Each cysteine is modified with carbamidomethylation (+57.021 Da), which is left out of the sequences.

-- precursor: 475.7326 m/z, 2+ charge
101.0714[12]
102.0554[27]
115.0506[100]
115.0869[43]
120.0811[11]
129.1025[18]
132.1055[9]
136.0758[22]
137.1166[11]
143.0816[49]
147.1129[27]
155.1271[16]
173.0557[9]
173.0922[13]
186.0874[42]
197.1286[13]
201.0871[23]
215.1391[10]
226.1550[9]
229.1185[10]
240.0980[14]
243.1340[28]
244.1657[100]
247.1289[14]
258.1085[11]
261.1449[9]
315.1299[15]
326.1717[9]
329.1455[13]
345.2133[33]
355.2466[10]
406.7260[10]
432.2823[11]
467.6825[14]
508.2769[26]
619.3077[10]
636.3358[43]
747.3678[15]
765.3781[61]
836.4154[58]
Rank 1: (carb)-AAEQYTPK
Confidence: firm, 99%
Modifications: carbamylation on the N-terminus; Chemical formula: C41H63N11O15; Calculated monoisotopic mass: 949.4505 Da; Mass error: +0.1 ppm; Share of listed intensity explained: 71%; Protein match: Fatty acid synthase (FASN, P49327); Position in protein: 2429-2436; Taxon: Homo sapiens
Fragment assignments:
244.1657 y2+
115.0506 b1+
765.3781 y6+
836.4154 y7+
636.3358 y5+
186.0874 b2+
345.2133 y3+
147.1129 y1+
102.0554 imm(E)
508.2769 y4+
201.0871 AE internal
136.0758 imm(Y)
129.1025 y1-H2O+
315.1299 b3+
747.3678 y6-H2O+
240.0980 EQ-H2O internal
173.0922 AE-CO internal
329.1455 AEQ internal
101.0714 imm(Q)
258.1085 EQ internal
619.3077 y5-NH3+
226.1550 y2-H2O+

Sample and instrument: The sample was prepared from Homo sapiens. Sample conditions: material: cells; strain: 143B.TK- and its rho0 derivative (mixed); method: SILAC labelling, Q Exactive; silac mix: rho0 cells versus parental 143B.TK- cells. The peptides come from proteins digested with trypsin. Ion dissociation was performed by HCD.